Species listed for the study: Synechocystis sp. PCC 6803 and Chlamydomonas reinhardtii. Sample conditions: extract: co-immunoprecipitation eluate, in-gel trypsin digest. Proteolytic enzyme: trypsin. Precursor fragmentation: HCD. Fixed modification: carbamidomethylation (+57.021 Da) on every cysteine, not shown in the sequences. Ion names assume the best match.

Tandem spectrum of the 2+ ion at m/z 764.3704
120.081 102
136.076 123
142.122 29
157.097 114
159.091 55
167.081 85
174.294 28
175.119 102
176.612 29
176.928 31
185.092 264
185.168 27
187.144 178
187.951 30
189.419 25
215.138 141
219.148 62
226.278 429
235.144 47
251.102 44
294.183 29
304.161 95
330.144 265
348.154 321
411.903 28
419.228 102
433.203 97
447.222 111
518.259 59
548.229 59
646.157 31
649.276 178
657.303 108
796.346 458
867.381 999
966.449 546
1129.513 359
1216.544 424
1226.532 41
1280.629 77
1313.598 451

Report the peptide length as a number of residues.
13 residues.

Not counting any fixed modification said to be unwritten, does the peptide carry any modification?
No, none.

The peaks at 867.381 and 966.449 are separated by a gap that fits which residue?
The residue matching the gap of 99.068 is valine (V), residue mass 99.068.

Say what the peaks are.
175.119 -> y(1), 304.161 -> y(2), 433.203 -> y(3), 548.229 -> y(4), 649.276 -> y(5), 796.346 -> y(6), 867.381 -> y(7), 966.449 -> y(8), 1129.513 -> y(9), 1216.544 -> y(10), 1313.598 -> y(11), 657.303 -> y(11)++, 215.138 -> b(2), 294.183 -> b(3)-H2O, 187.144 -> a(2), 157.097 -> internal PS-CO, 167.081 -> internal PS-H2O, 185.092 -> internal PS, 251.102 -> internal SY, 330.144 -> internal PSY-H2O, 348.154 -> internal PSY, 419.228 -> internal VAFT, 447.222 -> internal PSYV, 518.259 -> internal PSYVA, 120.081 -> immonium F, 136.076 -> immonium Y

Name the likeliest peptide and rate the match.
ITPSYVAFTDEER
Confidence: 0.99
Other contenders: nothing close

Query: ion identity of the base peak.
It is y(7) at m/z 867.381: the last 7 residues (AFTDEER), charge 1+.

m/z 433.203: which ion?
m/z 433.203 = y(3); the last 3 residues (EER), charge 1+.

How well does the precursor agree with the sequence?
We calculate m/z 764.3699, so the error is +0.6 ppm.